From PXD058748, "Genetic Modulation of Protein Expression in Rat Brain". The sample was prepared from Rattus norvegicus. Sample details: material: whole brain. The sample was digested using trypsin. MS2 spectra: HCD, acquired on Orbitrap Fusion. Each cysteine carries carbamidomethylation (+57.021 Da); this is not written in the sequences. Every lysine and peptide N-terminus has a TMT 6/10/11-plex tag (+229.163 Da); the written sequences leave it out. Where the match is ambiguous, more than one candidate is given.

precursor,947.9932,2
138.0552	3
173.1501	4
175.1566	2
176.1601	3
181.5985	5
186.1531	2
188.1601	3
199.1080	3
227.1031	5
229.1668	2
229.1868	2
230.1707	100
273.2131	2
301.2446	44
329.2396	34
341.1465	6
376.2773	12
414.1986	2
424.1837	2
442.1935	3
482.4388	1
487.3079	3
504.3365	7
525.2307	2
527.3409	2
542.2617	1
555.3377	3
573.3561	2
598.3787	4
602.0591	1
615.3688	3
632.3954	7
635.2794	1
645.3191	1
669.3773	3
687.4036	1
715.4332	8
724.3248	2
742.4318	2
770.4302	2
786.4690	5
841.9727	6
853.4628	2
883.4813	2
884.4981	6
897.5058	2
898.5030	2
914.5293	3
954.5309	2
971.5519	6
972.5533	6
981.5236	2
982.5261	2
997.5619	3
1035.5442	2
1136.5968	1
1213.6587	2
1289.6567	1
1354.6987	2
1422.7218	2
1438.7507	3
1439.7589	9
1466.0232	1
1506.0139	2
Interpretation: VPENTM(+15.99)QAM(+15.99)QQK, confident
Mods: oxidation on M6 and oxidation on M9 | Calculated monoisotopic mass: 1893.9694 Da | Share of listed intensity explained: 68% | Bonds covered: 7 of 11 | Measured neutral mass: 1893.972 Da
Fragment assignments:
  376.2773 y1
  504.3365 y2
  632.3954 y3
  329.2396 b1
  555.3377 b3
  669.3773 b4
  770.4302 b5
  487.3079 y2-NH3
  615.3688 y3-NH3
  715.4332 y4-CH4SO
  786.4690 y5-CH4SO
  914.5293 y6-CH4SO
  853.4628 b6-CH4SO
  981.5236 b7-CH4SO
  301.2446 a1
  527.3409 a3
  742.4318 a5
  341.1465 int PEN
  442.1935 int PENT
  230.1707 intact tag
  982.5261 b7-CH4SO M+1